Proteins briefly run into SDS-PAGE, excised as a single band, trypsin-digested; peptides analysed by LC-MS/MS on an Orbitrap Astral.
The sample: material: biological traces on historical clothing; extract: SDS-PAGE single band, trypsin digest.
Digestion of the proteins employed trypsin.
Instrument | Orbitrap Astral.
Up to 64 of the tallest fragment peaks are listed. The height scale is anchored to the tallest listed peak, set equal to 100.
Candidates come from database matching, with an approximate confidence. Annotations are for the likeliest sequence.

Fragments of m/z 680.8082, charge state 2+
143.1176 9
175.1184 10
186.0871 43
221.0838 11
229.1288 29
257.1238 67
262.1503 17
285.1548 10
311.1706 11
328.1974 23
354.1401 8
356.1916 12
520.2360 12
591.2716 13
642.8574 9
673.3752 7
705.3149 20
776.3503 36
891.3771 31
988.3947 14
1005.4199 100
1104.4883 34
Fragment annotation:
175.1184	y1
262.1503	y2
520.2360	y4
591.2716	y5
705.3149	y6
776.3503	y7
891.3771	y8
1005.4199	y9
1104.4883	y10
186.0871	b3
257.1238	b4
356.1916	b5
988.3947	y9-NH3
229.1288	a4
328.1974	a5
285.1548	internal AVN
Interpretation: GGAAVNDANAEESR (confidence 0.99)
Matched intensity: 90%; Backbone bonds with an ion: 10 of 13; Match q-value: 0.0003; Neutral mass: 1359.602 Da; Order taken from the database: G1-A3